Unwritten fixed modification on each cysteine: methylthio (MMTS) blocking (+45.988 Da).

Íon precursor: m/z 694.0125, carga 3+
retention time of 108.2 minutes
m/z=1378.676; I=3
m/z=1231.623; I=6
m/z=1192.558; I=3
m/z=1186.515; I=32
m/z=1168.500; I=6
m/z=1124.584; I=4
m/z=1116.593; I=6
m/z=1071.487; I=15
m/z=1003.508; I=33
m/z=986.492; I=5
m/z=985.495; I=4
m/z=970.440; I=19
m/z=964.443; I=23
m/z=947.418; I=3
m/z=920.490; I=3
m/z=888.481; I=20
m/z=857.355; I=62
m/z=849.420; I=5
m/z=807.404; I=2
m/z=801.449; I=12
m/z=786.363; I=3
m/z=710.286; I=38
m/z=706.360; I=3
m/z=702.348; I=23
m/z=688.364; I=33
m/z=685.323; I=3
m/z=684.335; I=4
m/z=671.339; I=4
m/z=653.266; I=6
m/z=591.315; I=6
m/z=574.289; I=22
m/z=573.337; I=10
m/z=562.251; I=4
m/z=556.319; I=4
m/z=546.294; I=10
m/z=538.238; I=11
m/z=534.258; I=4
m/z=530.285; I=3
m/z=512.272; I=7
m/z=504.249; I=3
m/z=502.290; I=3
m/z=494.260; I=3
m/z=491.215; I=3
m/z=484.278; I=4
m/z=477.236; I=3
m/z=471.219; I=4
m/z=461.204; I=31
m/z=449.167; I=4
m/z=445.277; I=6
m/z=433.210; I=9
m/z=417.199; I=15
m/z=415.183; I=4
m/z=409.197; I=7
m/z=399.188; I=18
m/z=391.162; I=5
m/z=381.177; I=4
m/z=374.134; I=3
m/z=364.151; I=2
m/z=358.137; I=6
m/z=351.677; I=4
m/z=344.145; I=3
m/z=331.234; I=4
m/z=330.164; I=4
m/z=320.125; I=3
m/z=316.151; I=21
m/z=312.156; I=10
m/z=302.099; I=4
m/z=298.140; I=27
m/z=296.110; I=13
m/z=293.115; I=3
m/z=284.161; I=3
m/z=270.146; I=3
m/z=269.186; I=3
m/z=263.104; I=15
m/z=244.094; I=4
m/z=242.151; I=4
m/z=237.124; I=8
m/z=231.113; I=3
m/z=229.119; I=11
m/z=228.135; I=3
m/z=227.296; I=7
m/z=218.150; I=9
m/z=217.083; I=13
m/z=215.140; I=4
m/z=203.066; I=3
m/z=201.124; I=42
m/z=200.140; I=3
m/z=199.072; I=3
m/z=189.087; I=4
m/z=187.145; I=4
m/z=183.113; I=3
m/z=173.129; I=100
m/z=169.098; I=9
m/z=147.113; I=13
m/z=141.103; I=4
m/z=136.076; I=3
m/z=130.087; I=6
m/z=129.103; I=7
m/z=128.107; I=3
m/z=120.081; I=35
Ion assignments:
  147.113 y1
  218.150 y2
  331.234 y3
  445.277 y4
  573.337 y5
  688.364 y6
  801.449 y7
  888.481 y8
  1003.508 y9
  1116.593 y10
  1231.623 y11
  1378.676 y12
  169.098 b2
  298.140 b3
  461.204 b4
  574.289 b5
  702.348 b6
  849.420 b7
  964.443 b8
  1192.558 b10
  129.103 y1-H2O
  130.087 y1-NH3
  200.140 y2-H2O
  201.124 y2-NH3
  671.339 y6-NH3
  985.495 y9-H2O
  684.335 b6-H2O
  685.323 b6-NH3
  947.418 b8-NH3
  141.103 a2
  270.146 a3
  433.210 a4
  546.294 a5
  203.066 DS internal
  228.135 NL internal
  229.119 DL internal
  242.151 LQ internal
  244.094 DQ internal
  263.104 FD internal
  293.115 EY internal
  316.151 LDS internal
  344.145 DLD internal
  358.137 DQN internal
  364.151 AEY internal
  391.162 QFD internal
  471.219 LDQN internal
  477.236 AEYL internal
  491.215 FDLD internal
  504.249 LQFD internal
  534.258 EYLQ internal
  120.081 imm. F
  136.076 imm. Y
  986.492 y9-H2O 13C
Ranking:
1) PAEYLQFDLDSLDQNLAK, probability 50%
2) PAEYLQFDIDSLDQNLAK, probability 50%
Measured neutral mass: 2079.016 Da

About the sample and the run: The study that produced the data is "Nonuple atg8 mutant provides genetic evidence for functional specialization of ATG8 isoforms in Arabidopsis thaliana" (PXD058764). The specimen is from Arabidopsis thaliana. Sample details: strain: Col-0; material: seedlings, 7-day-old; extract: streptavidin pull-down of biotinylated proteins, on-bead trypsin digest. Digestion: trypsin. The fragmentation method was HCD, and the measurements were made on Orbitrap Exploris 480.